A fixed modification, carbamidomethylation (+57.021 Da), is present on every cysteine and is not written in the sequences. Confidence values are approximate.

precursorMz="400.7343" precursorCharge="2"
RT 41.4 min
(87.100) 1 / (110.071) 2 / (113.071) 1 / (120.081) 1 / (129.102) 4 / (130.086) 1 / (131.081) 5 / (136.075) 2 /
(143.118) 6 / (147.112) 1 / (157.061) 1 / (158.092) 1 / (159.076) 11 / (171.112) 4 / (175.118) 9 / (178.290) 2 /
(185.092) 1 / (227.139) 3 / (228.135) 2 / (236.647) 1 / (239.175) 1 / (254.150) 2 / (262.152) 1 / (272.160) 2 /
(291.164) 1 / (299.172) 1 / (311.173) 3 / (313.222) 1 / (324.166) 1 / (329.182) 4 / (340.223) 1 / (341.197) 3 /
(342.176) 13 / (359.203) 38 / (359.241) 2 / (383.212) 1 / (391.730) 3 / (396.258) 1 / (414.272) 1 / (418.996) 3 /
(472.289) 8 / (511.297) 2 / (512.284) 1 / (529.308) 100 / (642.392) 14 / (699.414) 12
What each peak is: y_1 +R (175.118); y_2 +S (262.152); y_3 +P (359.203); y_4 +L (472.289); y_4(2+) (236.647); y_5 +G (529.308); y_6 +I (642.392); y_7 +G (699.414); b_2 +TG (159.076); b_3 +I (272.160); b_4 +G (329.182); y_1-17 (158.092); y_3-18 (341.197); y_3-17 (342.176); y_4-17(2+) (228.135); y_5-18 (511.297); y_5-17 (512.284); b_3-18 (254.150); b_4-18 (311.173); a_2 (131.081); p-18(2+) (391.730); internal GI-28 (143.118); internal GI (171.112); internal PS (185.092)
What it could be:
1. TGIGLPSR - 99%
Modifications: none | Calculated mass: 799.4552 Da | Error: -1.4 ppm | Explained intensity: 87% | Backbone bonds with an ion: 7 of 7

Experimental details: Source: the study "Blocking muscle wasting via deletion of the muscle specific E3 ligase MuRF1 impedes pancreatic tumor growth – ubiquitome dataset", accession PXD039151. This sample is of Mus musculus origin. Conditions of this sample: material: tibialis anterior muscle (pooled); extract: diGly (K-ε-GG) ubiquitin remnant peptide enrichment. The proteins had been digested by trypsin. Instrument: Orbitrap Fusion Lumos (fragmentation by HCD).